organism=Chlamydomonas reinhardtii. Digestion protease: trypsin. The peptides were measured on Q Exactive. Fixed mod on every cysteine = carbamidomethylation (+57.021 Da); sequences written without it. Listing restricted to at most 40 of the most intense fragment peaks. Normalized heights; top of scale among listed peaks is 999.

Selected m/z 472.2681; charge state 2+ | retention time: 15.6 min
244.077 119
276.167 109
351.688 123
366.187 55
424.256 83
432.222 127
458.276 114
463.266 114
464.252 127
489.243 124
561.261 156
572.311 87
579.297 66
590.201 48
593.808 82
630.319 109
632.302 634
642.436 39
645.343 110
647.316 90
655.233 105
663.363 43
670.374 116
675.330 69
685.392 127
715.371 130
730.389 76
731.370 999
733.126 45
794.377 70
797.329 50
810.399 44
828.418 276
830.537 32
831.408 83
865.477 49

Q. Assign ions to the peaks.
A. 366.187 = y7^2; 432.222 = y4; 463.266 = p-18^2; 561.261 = y5; 632.302 = y6; 731.370 = y7

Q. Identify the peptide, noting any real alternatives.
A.
1. VLVAEAEGR [98%]

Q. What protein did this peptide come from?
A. Cilia- and flagella-associated protein 61 (CFAP61, A8IF44), residues 222 to 230.

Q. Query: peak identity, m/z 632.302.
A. At m/z 632.302 the ion is y6, which denotes the last 6 residues (AEAEGR), charge 1+.

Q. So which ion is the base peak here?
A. The peak at m/z 731.370 is the ion y7, which here means the last 7 residues (VAEAEGR), charge 1+.